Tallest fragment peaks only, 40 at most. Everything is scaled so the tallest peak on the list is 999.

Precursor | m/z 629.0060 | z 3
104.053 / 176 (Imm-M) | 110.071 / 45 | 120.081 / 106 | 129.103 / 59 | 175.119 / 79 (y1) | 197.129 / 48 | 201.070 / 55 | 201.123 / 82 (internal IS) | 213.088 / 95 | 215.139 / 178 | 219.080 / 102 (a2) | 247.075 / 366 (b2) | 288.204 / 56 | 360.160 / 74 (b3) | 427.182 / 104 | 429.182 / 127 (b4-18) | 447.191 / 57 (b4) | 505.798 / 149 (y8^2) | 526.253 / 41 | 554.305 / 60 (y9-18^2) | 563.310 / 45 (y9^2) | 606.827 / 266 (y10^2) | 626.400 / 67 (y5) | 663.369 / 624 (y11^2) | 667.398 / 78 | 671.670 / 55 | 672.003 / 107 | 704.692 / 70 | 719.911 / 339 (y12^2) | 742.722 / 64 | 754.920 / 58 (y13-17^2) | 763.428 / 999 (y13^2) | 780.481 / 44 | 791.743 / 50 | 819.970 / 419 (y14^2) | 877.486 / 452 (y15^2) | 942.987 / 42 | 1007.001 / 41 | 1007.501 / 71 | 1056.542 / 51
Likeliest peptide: MDISIISDRNNPLLQR
How sure: 0.99
Modifications: none
Mass error: +3.9 ppm
Explained intensity: 76%
Bonds covered: 10 of 15
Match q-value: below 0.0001
Precursor neutral mass: 1883.996 Da

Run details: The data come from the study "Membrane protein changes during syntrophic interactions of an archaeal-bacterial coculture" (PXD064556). The study covers Nitratidesulfovibrio vulgaris str. Hildenborough and Methanococcus maripaludis S2. Recorded for this sample: treatment: monoculture; material: whole cells; medium: CCMA medium, anaerobic, 37 °C; time: stationary phase. Digestion was done with trypsin. Fragmentation was carried out by HCD, with Orbitrap Exploris 480 as the instrument.